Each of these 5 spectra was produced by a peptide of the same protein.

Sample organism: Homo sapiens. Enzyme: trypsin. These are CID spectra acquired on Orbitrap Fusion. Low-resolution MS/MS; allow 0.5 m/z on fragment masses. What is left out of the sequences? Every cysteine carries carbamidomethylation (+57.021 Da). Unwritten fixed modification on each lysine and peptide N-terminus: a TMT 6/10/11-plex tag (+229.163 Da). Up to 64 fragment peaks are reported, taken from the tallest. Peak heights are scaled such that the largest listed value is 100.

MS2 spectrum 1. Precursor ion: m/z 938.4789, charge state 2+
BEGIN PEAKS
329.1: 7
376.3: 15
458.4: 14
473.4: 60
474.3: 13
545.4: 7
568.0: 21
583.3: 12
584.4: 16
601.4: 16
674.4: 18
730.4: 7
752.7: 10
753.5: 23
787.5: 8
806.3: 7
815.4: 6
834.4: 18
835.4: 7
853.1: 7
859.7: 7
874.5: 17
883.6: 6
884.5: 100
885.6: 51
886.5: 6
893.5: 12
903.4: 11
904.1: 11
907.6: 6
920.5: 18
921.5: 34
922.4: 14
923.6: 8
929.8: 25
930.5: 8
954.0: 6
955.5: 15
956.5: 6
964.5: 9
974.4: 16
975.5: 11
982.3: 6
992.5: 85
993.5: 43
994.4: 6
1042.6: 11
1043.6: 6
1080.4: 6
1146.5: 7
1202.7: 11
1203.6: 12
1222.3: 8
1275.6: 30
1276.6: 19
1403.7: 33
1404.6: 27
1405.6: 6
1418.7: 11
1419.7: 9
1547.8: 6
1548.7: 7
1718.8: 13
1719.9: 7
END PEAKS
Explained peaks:
329.1	b1+
376.3	y1+
458.4	b2+
473.4	y2+
474.3	y2+ isotope
545.4	b3+
584.4	y3-NH3+
601.4	y3+
674.4	b4+
730.4	y4+
787.5	y5+
806.3	a5+
834.4	b5+
835.4	b5+ isotope
884.5	y6+
885.6	y6+ isotope
893.5	a6+
903.4	b6-H2O+
921.5	b6+
922.4	b6+ isotope
929.8	precursor-H2O++
955.5	y7+
956.5	y7+ isotope
964.5	a7+
974.4	b7-H2O+
975.5	b7-H2O+ isotope
992.5	b7+
993.5	b7+ isotope
1042.6	y8+
1043.6	y8+ isotope
1146.5	b9+
1202.7	y9+
1275.6	b10+
1276.6	b10+ isotope
1403.7	b11+
1404.6	b11+ isotope
1418.7	y11+
1419.7	y11+ isotope
1547.8	y12+
1548.7	y12+ isotope
Best candidate: VESECSAPGEQPK [99%]

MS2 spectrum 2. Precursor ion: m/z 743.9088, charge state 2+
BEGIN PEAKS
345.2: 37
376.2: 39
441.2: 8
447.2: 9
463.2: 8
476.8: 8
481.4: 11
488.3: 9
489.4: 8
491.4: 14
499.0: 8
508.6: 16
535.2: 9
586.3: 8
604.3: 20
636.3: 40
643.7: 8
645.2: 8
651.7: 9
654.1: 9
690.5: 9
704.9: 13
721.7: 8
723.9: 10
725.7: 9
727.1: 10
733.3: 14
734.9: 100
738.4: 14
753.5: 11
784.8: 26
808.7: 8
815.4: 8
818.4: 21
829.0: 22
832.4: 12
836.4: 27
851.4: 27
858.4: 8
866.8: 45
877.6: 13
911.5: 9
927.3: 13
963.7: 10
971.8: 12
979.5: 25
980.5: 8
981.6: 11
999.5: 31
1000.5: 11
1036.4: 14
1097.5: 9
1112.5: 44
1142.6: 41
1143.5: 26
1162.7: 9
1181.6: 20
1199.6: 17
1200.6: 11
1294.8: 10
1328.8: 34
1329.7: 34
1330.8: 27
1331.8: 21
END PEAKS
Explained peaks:
345.2	b1+
488.3	y4+
636.3	b3+
734.9	precursor-H2O++
738.4	y6+
818.4	b5-H2O+
836.4	b5+
851.4	y7+
979.5	y8+
980.5	y8+ isotope
999.5	b6+
1000.5	b6+ isotope
1112.5	b7+
1142.6	y9+
1143.5	y9+ isotope
1181.6	b8-H2O+
1199.6	b8+
1200.6	b8+ isotope
1294.8	b9-H2O+
Best candidate: DYQLSYLSLR [99%]

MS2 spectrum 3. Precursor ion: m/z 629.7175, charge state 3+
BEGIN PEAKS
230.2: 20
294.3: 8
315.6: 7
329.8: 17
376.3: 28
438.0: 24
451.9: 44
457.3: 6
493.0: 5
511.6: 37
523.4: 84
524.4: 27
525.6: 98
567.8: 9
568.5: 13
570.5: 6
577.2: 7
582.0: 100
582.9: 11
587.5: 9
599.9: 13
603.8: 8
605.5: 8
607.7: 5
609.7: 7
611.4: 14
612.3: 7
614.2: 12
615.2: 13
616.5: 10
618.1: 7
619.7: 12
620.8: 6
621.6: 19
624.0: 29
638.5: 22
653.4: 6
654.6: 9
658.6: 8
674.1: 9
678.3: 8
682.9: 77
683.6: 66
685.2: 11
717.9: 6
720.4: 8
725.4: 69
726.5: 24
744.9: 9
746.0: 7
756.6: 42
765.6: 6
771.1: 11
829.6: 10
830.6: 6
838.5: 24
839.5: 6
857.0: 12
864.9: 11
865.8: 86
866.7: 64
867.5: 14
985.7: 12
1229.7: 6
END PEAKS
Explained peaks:
294.3	b1++
329.8	b2++
376.3	y1+
451.9	b4++
523.4	y2+
524.4	y2+ isotope
525.6	b5++
582.0	b6++
587.5	b1+
615.2	y8++
616.5	b7-H2O++
624.0	precursor-H2O+++
638.5	y3+
658.6	b2+
674.1	b8-H2O++
682.9	b8++
725.4	y4+
726.5	y4+ isotope
756.6	b9++
838.5	y5+
839.5	y5+ isotope
985.7	y6+
1229.7	y8+
Best candidate: KAPFFLSDFK [99%]

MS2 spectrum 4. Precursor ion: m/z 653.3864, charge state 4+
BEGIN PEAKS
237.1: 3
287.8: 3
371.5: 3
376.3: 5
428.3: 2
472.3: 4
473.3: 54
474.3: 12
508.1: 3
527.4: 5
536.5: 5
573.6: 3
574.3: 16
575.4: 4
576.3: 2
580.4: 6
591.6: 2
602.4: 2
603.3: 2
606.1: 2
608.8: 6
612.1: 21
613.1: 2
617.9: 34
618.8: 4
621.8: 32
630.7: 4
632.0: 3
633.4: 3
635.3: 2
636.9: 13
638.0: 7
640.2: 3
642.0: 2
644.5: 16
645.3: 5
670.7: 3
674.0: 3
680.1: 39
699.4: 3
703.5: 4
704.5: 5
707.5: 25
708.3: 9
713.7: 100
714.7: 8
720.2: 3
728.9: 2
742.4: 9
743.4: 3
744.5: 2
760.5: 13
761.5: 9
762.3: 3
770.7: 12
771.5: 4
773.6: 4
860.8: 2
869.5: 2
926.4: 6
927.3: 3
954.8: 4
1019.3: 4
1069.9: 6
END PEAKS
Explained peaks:
376.3	y1+
473.3	y2+
474.3	y2+ isotope
574.3	y3+
575.4	y3+ isotope
617.9	b13+++
636.9	b14+++
680.1	b15+++
703.5	y4+
713.7	b16+++
742.4	y5-H2O+
743.4	y5-H2O+ isotope
760.5	y5+
761.5	y5+ isotope
770.7	b10++
869.5	b12++
954.8	b14++
1019.3	b15++
Best candidate: KIPVFHNGSTPTLGETPK [99%]

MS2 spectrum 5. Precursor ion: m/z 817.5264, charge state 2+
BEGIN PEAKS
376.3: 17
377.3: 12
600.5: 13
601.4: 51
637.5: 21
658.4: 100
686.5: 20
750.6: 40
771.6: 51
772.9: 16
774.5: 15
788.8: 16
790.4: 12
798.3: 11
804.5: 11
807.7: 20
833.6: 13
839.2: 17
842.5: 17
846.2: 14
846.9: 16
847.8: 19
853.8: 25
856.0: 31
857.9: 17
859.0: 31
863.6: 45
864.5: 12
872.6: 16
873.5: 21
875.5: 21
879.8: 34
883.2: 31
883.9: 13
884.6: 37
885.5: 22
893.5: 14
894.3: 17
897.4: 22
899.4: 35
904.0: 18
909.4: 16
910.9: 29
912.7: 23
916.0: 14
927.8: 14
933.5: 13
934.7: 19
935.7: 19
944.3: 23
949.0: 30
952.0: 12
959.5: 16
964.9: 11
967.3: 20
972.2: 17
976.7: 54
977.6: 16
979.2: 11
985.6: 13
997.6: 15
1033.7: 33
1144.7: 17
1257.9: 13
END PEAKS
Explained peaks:
376.3	y1+
377.3	b1+
601.4	y4+
637.5	b3+
658.4	y5+
750.6	b4+
771.6	y6+
863.6	b5+
864.5	b5+ isotope
884.6	y7+
885.5	y7+ isotope
976.7	b6+
977.6	b6+ isotope
997.6	y8+
1033.7	b7+
1144.7	y9+
1257.9	y10+
Best candidate: FLFLLLGPAGK [99%]

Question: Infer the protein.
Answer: Sodium bicarbonate cotransporter 3 (SLC4A7, Q9Y6M7).

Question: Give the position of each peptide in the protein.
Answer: FLFLLLGPAGK (467-477), KIPVFHNGSTPTLGETPK (548-565), KAPFFLSDFK (592-601), DYQLSYLSLR (684-693), VESECSAPGEQPK (989-1001).

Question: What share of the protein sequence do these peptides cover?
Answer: The sequence coverage is 62 of 1214 residues, equal to 5%.